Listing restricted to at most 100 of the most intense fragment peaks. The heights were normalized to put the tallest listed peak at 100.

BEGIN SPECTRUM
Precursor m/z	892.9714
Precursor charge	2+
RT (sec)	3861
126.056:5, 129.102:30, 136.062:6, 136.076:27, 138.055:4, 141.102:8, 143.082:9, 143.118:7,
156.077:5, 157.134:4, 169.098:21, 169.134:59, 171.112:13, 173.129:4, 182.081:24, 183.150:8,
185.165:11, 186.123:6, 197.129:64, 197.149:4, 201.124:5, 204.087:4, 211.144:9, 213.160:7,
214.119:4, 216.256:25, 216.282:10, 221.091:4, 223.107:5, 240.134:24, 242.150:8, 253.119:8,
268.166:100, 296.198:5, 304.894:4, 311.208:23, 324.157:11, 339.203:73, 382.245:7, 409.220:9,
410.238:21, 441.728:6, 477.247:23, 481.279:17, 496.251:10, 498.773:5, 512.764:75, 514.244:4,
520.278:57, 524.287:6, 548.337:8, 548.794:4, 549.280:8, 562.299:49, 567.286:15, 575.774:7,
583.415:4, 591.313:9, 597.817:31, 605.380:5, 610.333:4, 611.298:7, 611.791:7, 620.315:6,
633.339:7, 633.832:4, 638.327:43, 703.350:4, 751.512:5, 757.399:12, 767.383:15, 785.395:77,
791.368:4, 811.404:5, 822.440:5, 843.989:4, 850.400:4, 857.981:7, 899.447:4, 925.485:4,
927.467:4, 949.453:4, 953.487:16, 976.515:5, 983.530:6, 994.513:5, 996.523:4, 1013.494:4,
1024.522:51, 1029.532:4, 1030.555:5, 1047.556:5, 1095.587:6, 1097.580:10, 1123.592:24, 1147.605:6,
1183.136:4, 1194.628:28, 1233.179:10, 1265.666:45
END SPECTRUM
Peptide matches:
1. SIAHSAAFPAAVAAPVAAY (99%)
PTMs: none; Formula: C83H125N21O23; Monoisotopic mass: 1783.9257 Da; Matched intensity: 75%; Bonds covered: 16 of 18; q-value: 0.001; Source protein: Uncharacterized protein (HERILL_LOCUS5706, A0A7R8ULI3); Location: 56-74; Organism: Hermetia illucens
Peak identities:
mz,ion
182.081,y1
253.119,y2
324.157,y3
520.278,y5
591.313,y6
757.399,y16++
201.124,b2
409.220,b4
496.251,b5
567.286,b6
638.327,b7
785.395,b8
441.728,b9++
953.487,b10
477.247,b10++
1024.522,b11
512.764,b11++
1123.592,b12
562.299,b12++
1194.628,b13
597.817,b13++
1265.666,b14
633.339,b14++
549.280,b6-H2O
620.315,b7-H2O
767.383,b8-H2O
173.129,a2
610.333,a7
925.485,a10
996.523,a11
141.102,internal PA-CO
143.082,internal AA
143.118,internal AV-CO
169.098,internal PA
169.134,internal PV-CO
171.112,internal AV
197.129,internal PV
240.134,internal PAA
242.150,internal AAV
268.166,internal APV
339.203,internal PAAV
410.238,internal PAAVA
481.279,internal PAAVAA
136.076,imm Y

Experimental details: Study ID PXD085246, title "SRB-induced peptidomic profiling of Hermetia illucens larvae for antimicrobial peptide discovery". The sample comes from Hermetia illucens. Experimental condition: material: whole larvae; time: fifth-instar larvae, 24 h after challenge; treatment: untreated control; extract: 8 M urea lysate, ultrafiltration filtrate (peptides). A protease was not used on the sample before the peptides were measured. Instrument used: Q Exactive HF-X. Fragmentation used: HCD.